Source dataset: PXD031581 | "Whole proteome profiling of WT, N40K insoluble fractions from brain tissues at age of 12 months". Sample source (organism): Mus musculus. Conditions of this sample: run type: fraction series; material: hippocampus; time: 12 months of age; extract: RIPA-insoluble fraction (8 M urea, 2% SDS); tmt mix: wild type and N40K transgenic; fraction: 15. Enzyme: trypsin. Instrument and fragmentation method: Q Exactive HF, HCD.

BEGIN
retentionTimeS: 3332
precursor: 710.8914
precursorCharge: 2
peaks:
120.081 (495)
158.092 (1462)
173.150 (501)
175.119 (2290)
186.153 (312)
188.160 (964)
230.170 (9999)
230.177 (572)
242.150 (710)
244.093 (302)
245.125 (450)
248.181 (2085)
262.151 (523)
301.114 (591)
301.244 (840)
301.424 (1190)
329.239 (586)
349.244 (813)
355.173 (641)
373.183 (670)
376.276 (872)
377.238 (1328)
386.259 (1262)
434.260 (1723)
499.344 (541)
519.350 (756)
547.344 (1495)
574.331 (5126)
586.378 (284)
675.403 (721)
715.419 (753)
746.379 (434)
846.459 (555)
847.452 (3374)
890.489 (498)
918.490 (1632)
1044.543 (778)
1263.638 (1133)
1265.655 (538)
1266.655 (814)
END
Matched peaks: 175.119 [y1+] | 262.151 [y2+] | 574.331 [y5+] | 746.379 [y7+] | 1044.543 [y10+] | 377.238 [b1+] | 434.260 [b2+] | 547.344 [b3+] | 675.403 [b4+] | 847.452 [b6+] | 918.490 [b7+] | 158.092 [y1-NH3+] | 245.125 [y2-NH3+] | 373.183 [y3-NH3+] | 349.244 [a1+] | 519.350 [a3+] | 890.489 [a7+] | 242.150 [internal LQ] | 244.093 [internal GDA] | 301.114 [internal QGD] | 120.081 [Imm-F] | 230.170 [whole tag]
Peptide call: [+229.1629]-FGLQGDALQSR
Estimated confidence: 99%
Could also be: none
Modifications: a TMT 6/10/11-plex tag on the N-terminus | Molecular formula: C59[13C]4H102N17[15N]O19 | Monoisotopic mass: 1419.7673 Da | Precursor mass error: +0.7 ppm | Cleavages seen: 8 of 10 | From protein: PDZ domain-containing protein 4 (Pdzd4, Q9QY39) | Location: 320-330 | Species: Mus musculus | Measured neutral mass: 1419.768 Da | Order taken from the database: G5-D6, L8-Q9